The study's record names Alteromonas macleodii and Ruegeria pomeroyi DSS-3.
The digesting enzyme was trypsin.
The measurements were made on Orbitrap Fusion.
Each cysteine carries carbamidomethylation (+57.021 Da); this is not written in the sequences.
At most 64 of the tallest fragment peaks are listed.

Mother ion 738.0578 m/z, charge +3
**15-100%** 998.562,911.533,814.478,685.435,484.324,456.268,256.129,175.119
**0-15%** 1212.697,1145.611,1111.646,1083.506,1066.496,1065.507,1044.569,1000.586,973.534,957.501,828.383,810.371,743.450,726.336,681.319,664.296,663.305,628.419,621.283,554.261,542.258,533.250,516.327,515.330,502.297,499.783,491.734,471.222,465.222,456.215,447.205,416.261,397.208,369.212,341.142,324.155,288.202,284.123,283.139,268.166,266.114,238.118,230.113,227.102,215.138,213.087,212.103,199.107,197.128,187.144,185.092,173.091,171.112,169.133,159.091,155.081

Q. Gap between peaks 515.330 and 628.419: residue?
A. Gap of 113.089 observed, consistent with residue mass 113.084 for leucine or isoleucine (L/I).

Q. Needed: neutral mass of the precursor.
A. (m/z − 1.00728) × 3 = 2211.152 Da.

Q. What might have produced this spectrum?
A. QTAGPPEFTATLSPEGLVQLR
P(correct): 0.99

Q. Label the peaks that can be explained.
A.
* 155.081 = int. GP
* 171.112 = int. GL
* 173.091 = int. TA
* 175.119 = y1
* 185.092 = int. SP
* 187.144 = int. TL-CO
* 197.128 = int. TL-H2O
* 199.107 = int. PE-CO
* 212.103 = b2-H2O
* 213.087 = b2-NH3
* 215.138 = int. TL
* 227.102 = int. PE
* 230.113 = b2
* 283.139 = b3-H2O
* 284.123 = b3-NH3
* 288.202 = y2
* 324.155 = int. PPE
* 341.142 = b4-NH3
* 397.208 = int. PEGL
* 416.261 = y3
* 456.268 = y8^2
* 471.222 = int. PPEF
* 499.783 = y9^2
* 515.330 = y4
* 628.419 = y5
* 663.305 = b7-H2O
* 664.296 = b7-NH3
* 681.319 = b7
* 685.435 = y6
* 810.371 = b8-H2O
* 814.478 = y7
* 828.383 = b8
* 911.533 = y8
* 998.562 = y9
* 1083.506 = b11-H2O
* 1111.646 = y10
* 1212.697 = y11

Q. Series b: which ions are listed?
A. b2, b7 and b8.

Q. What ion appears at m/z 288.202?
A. The annotation at m/z 288.202 is y2, which stands for the last 2 residues (LR), charge 1+.

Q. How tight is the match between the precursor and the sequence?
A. Expected m/z 738.0585; deviation -0.9 ppm.

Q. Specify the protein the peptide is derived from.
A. OmpA domain protein (SPO3631, Q5LMD3, Ruegeria pomeroyi), residues 348 to 368.